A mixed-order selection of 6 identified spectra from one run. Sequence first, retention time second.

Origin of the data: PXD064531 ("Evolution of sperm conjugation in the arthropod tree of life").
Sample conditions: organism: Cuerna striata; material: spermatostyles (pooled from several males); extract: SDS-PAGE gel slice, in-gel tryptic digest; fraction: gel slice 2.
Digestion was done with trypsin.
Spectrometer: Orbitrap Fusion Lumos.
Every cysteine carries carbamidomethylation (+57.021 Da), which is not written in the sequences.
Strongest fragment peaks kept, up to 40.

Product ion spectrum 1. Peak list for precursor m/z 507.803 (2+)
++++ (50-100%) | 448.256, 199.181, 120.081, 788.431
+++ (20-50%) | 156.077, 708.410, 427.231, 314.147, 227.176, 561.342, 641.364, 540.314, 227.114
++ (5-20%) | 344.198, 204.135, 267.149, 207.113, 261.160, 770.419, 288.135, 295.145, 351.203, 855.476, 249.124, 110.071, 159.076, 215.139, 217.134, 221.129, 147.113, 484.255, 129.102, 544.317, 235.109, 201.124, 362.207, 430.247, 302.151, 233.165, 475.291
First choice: LIFTILSAH
Estimated confidence: very strong, 99%
Fragment assignments: a2 199.181, F immonium 120.081, y7 788.431, y1 156.077, y4 427.231, y3 314.147, b2 227.176, y6 641.364, y5 540.314, y2 227.114, IFT-18 internal 344.198, IF internal 261.160, y7-18 770.419, FT internal 249.124, H immonium 110.071, SA internal 159.076, TI internal 215.139, FT-28 internal 221.129, LS internal 201.124, IFT internal 362.207, IF-28 internal 233.165, b4 475.291
Retention time: 94.7 min

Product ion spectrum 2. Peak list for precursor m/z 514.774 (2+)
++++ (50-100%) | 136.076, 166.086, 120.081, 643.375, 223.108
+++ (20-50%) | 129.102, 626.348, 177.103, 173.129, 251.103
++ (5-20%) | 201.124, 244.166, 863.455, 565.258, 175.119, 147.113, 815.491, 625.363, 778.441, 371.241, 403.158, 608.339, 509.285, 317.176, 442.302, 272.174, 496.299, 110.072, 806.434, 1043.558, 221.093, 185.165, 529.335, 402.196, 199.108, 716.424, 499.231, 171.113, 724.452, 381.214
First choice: KLSLSNYGF
Estimated confidence: very strong, 99%
Fragment assignments: Y immonium 136.076, y1 166.086, F immonium 120.081, b6 643.375, y2 223.108, b6-17 626.348, LS-28 internal 173.129, LS internal 201.124, b8 863.455, b6-18 625.363, a7 778.441, b4 442.302, b7 806.434, YG internal 221.093, b5 529.335, SLSN internal 402.196
Retention time: 78.3 min

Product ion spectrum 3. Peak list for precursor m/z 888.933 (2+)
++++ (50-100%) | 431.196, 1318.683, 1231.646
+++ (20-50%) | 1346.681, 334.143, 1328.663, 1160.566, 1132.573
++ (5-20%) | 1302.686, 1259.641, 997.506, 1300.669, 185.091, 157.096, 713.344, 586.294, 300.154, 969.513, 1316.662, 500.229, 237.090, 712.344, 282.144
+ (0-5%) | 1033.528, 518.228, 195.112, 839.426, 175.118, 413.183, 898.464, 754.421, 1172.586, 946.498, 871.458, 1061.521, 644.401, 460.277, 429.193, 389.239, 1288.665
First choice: GVESGRPVGSAYVSPPSM
Estimated confidence: very strong, 99%
Fragment assignments: y4 431.196, a14 1318.683, a13 1231.646, b14 1346.681, y3 334.143, b14-18 1328.663, b12 1160.566, a12 1132.573, b13 1259.641, b11 997.506, SP internal 185.091, b2 157.096, b6 586.294, a11 969.513, y2 237.090, SPP internal 282.144, y5 518.228, PP internal 195.112, b9 839.426, y4-18 413.183
Retention time: 68.4 min

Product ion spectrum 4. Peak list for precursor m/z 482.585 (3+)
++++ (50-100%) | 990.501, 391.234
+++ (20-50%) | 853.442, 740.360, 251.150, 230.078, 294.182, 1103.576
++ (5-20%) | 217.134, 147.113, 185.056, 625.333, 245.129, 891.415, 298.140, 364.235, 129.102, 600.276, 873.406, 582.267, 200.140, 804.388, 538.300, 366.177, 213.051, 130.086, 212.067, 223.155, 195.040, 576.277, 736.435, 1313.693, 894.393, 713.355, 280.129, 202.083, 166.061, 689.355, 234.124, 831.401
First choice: DNILHLDSFPFK
Estimated confidence: very strong, 99%
Fragment assignments: y8 990.501, y3 391.234, y7 853.442, y6 740.360, LH internal 251.150, b2 230.078, y2 294.182, y9 1103.576, FP-28 internal 217.134, y1 147.113, y5 625.333, FP internal 245.129, b8-17 891.415, ILH internal 364.235, y1-18 129.102, b7-17 804.388, y4 538.300, HLD internal 366.177, b2-17 213.051, y1-17 130.086, b2-18 212.067, LH-28 internal 223.155, b5-17 576.277, y11-17 1313.693, a2 202.083, b6-17 689.355
Retention time: 95.4 min

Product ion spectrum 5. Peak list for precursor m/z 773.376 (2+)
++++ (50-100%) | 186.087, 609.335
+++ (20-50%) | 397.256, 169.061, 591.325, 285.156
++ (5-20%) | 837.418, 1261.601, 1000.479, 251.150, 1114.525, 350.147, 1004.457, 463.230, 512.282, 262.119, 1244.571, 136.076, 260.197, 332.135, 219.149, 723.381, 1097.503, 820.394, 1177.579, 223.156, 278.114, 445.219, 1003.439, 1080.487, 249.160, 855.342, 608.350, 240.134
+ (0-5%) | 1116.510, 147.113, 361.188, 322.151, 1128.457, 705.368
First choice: GQVFNYNNPN(+0.98)HLK
Estimated confidence: very strong, 98%
Fragment assignments: b2 186.087, y5 609.335, y3 397.256, b2-17 169.061, b3 285.156, y7 837.418, y10 1261.601, y8 1000.479, HL internal 251.150, y9 1114.525, PN(+0.98)H internal 350.147, PN(+0.98)HL internal 463.230, y4 512.282, FN internal 262.119, y10-17 1244.571, Y immonium 136.076, y2 260.197, y6 723.381, y9-17 1097.503, y7-17 820.394, HL-28 internal 223.156, NY internal 278.114, y1 147.113, VFN internal 361.188
Retention time: 51.5 min

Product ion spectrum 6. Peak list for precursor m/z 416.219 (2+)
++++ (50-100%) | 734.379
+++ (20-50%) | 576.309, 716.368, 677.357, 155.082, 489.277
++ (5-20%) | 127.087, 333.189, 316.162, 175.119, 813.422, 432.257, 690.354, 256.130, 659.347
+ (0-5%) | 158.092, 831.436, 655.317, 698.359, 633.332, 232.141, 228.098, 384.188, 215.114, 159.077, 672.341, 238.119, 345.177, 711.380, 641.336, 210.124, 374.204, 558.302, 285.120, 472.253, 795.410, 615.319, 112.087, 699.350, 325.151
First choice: PGTSGVTGR
Estimated confidence: very strong, 99%
Fragment assignments: y8 734.379, y6 576.309, y8-18 716.368, y7 677.357, b2 155.082, y5 489.277, a2 127.087, y3 333.189, y3-17 316.162, y1 175.119, y4 432.257, b3 256.130, y7-18 659.347, y1-17 158.092, parent 831.436, y2 232.141, y2-17 215.114, GT internal 159.077, b3-18 238.119, TSGV internal 345.177, y6-18 558.302, y5-17 472.253, R-17 immonium 112.087, b4-18 325.151
Retention time: 42.3 min